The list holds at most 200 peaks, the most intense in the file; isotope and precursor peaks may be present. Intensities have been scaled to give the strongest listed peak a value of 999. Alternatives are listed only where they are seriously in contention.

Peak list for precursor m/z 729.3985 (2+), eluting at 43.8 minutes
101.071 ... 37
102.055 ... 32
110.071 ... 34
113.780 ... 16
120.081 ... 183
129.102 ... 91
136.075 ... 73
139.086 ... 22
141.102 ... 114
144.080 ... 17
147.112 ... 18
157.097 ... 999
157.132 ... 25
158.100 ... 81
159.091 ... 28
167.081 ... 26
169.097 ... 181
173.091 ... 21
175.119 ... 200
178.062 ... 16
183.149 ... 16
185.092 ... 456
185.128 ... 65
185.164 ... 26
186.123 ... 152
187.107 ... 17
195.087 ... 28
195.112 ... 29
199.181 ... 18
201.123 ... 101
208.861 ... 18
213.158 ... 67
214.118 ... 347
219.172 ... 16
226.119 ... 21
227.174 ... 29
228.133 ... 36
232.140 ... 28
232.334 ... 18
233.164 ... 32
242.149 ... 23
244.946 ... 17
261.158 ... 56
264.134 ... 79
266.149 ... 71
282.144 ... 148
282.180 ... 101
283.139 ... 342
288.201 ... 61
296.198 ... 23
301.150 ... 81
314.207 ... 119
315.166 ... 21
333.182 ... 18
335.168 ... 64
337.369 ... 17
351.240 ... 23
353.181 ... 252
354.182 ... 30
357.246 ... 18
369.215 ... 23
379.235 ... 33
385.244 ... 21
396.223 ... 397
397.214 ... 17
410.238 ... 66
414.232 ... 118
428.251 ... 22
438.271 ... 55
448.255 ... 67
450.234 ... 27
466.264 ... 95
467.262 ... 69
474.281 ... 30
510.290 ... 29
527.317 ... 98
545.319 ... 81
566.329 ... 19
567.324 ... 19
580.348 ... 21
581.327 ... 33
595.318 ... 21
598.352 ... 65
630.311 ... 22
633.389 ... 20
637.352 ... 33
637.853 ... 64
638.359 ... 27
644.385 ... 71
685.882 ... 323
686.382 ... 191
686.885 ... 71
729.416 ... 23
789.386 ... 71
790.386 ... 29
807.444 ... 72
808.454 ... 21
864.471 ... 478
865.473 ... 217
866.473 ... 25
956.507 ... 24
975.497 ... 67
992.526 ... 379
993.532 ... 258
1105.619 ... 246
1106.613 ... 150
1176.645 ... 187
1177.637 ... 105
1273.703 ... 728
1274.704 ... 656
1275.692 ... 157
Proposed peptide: SPPALQGYVAWLR
Confidence: near certain, 99%
Mass error: -0.2 ppm
Share of listed intensity explained: 68%
Bonds covered: 12 of 12
Order not shown by the fragments: none
Assigned peaks:
- y1 +R, 175.119
- y2 +L, 288.201
- y3 +W, 474.281
- y4 +A, 545.319
- y5 +V, 644.385
- y6 +Y, 807.444
- y7 +G, 864.471
- y8 +Q, 992.526
- y9 +L, 1105.619
- y10 +A, 1176.645
- y11 +P, 1273.703
- y11++, 637.352
- y12++ +P, 685.882
- b2 +SP, 185.092
- b3 +P, 282.144
- b4 +A, 353.181
- b5 +L, 466.264
- y8-NH3, 975.497
- b2-H2O, 167.081
- b3-H2O, 264.134
- b4-H2O, 335.168
- b5-H2O, 448.255
- a2, 157.097
- a5, 438.271
- int PA-CO, 141.102
- int AL-CO, 157.132
- int PA, 169.097
- int AL, 185.128
- int PP, 195.112
- int LQ, 242.149
- int PPA, 266.149
- int PAL, 282.180
- int PPAL, 379.235
- int PALQ, 410.238
- int PALQG, 467.262
- imm. Q, 101.071
- imm. Y, 136.075
- imm. W, 159.091
- a2 isotope, 158.100
- b4 isotope, 354.182
- y12++ isotope, 686.382
- y12++ 2nd isotope, 686.885
- y6 isotope, 808.454
- y7 isotope, 865.473
- y7 2nd isotope, 866.473
- y8 isotope, 993.532
- y9 isotope, 1106.613
- y11 isotope, 1274.704

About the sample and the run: Sample from Homo sapiens. Conditions of this sample: run type: fraction series; strain: HCCLM3; material: cells; health: hepatocellular carcinoma; method: Q Exactive, data-dependent LC-MS/MS. Spectra were acquired by HCD fragmentation.